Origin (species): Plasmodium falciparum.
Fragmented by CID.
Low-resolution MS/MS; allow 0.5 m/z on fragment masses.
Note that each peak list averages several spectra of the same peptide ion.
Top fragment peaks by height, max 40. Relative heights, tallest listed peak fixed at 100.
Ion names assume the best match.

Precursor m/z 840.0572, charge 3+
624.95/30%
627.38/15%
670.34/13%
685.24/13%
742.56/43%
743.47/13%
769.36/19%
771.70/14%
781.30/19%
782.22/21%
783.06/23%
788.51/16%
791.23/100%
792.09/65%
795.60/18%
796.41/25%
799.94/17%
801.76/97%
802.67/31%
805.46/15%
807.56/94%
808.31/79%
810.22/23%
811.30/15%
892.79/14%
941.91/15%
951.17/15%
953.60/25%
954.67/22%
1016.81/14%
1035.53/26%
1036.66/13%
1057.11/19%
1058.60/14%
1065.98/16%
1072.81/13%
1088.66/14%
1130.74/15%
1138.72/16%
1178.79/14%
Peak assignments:
| m/z | ion |
|---|---|
| 769.36 | y6 |
| 685.24 | y12^2+ |
| 742.56 | y13^2+ +N |
| 801.76 | y22^3+ |
| 808.31 | b8 |
| 1035.53 | b10 +NI |
| 624.95 | b12^2+ +NV |
| 1058.60 | y10-98 |
| 1016.81 | b20-98^2+ |
| 807.56 | precursor-98^3+ |
| 1036.66 | b10 13C |
Suggested sequence: DVITNHAGNINVNSENGS(ph)NVEIK
Estimated probability: 70%
Runners-up: DVITNHAGNINVNS(ph)ENGSNVEIK - 20%